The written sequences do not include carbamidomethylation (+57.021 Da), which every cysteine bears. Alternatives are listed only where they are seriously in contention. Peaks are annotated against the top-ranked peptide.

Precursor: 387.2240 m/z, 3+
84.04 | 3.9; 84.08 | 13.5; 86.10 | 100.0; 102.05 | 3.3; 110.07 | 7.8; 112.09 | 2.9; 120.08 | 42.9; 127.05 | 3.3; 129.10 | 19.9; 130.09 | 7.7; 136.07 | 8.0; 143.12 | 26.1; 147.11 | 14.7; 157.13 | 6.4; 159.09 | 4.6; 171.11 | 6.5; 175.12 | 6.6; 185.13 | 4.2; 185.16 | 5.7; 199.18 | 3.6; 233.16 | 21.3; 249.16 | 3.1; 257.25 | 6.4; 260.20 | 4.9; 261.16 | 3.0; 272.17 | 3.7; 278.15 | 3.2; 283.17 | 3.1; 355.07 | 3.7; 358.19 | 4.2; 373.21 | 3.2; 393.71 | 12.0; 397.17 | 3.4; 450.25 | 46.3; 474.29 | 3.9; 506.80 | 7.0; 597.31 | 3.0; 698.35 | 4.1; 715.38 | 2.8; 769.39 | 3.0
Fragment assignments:
* 86.10 = Imm-L/I
* 450.25 = y8++
* 120.08 = Imm-F
* 233.16 = a2+
* 393.71 = y7++
* 506.80 = y9++
* 175.12 = y1+
* 157.13 = int(LA-CO)
* 185.13 = int(LA)
* 358.19 = y6++
* 698.35 = y6-NH3+
* 84.04 = Imm-E-H2O
* 272.17 = y2+
* 102.05 = Imm-E
* 769.39 = y7-NH3+
* 597.31 = y5-NH3+
* 261.16 = b2+
* 112.09 = Imm-R-NH3
* 715.38 = y6+
Top hit: FILATGERPR (prob. 0.99)
Modifications: none
Formula: C52H86N16O14
Monoisotopic mass: 1158.6509 Da
Error: -0.7 ppm
Cleavages seen: 6 of 9
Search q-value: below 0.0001
Source protein: thioredoxin-disulfide reductase (NADPH) (TXNRD3, A0A671UZH0)
Location: 273-282
Species: Sparus aurata
Neutral mass: 1158.650 Da
Residues the ladder does not order: T5-R8

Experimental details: The sample derives from Sparus aurata. The sample: material: skin mucus; treatment: hypoxia. The peptides come from proteins digested with trypsin. Mass spectrometer: Q Exactive.